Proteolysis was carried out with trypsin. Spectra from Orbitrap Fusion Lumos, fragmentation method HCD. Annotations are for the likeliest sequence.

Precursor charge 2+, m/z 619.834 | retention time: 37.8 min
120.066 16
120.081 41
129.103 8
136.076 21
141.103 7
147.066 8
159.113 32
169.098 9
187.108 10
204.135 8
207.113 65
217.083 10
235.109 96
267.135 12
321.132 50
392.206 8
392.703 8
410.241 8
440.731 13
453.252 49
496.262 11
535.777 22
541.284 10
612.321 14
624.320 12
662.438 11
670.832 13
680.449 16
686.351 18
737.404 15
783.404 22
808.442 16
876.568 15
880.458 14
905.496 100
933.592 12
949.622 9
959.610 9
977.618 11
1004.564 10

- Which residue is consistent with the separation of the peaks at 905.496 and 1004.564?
  The residue matching the gap of 99.068 is valine (V), residue mass 99.068.

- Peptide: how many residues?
  11 residues.

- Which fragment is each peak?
  496.26	y4+
624.32	y5+ +Q
737.40	y6+ +L
808.44	y7+ +A
905.50	y8+ +P
453.25	y8++
1004.56	y9+ +V
235.11	b2+ +AY
129.10	y1-H2O+
207.11	a2+
141.10	PA-CO internal
169.10	PA internal
410.24	PALQ internal
541.28	PALQM internal
612.32	PALQMA internal
120.08	imm(F)
136.08	imm(Y)

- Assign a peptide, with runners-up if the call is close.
  - AYVPALQMAFK (0.99)

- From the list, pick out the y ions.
  y4, y5, y6, y7, y8 and y9.

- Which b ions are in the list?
  b2.